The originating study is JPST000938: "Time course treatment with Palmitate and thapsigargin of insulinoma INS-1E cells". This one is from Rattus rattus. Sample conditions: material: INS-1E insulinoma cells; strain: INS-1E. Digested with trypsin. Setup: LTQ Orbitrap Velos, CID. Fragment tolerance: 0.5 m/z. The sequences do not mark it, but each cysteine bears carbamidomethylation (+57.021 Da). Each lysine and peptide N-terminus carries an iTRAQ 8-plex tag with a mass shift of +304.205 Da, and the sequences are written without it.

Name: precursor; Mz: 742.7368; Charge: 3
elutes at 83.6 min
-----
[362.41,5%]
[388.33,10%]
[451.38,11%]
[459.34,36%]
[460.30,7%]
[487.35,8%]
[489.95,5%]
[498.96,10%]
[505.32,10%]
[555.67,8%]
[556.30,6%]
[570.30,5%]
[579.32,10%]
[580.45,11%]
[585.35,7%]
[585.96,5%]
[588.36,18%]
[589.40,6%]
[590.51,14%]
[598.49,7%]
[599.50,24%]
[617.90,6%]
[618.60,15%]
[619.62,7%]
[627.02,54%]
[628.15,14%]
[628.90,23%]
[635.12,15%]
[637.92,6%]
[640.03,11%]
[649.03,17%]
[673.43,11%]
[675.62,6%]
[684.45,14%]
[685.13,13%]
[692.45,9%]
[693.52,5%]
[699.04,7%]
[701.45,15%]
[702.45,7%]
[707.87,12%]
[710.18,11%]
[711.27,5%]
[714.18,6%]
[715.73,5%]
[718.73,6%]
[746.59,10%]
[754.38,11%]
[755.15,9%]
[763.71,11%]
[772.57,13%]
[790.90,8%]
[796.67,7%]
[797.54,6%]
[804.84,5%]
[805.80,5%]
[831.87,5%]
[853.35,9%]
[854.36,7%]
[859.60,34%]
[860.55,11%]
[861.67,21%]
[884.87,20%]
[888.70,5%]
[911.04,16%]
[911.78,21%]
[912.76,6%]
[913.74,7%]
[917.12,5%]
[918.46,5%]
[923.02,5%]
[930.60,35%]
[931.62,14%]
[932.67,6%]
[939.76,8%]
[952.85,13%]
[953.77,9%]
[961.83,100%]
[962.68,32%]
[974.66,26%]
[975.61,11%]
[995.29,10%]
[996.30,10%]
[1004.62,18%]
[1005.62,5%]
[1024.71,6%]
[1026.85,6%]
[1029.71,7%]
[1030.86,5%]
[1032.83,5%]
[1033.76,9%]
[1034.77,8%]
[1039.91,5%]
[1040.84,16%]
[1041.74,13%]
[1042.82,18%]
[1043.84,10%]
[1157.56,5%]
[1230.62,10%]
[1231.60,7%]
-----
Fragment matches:
459.34,y4
588.36,y5
701.45,y6
772.57,y7
930.60,y9
1029.71,y10
1230.62,y12
861.67,y16^2+
911.04,y17^2+
505.32,b2
618.60,b3
746.59,b4
649.03,b9^2+
763.71,b12^2+
884.87,b14^2+
487.35,b2-18
640.03,b9-18^2+
590.51,a3
859.60,b5 or y8
460.30,y4 isotope
589.40,y5 isotope
619.62,b3 isotope
702.45,y6 isotope
931.62,y9 isotope
1030.86,y10 isotope
1231.60,y12 isotope
Call: TVLQIDNSVASALEGINR, carrying a sodium ion in place of a proton (+21.982 Da) at an undetermined site, 90%
From protein: Mitochondrial import receptor subunit TOM34 (Tomm34, Q3KRD5)
Position in protein: 110-127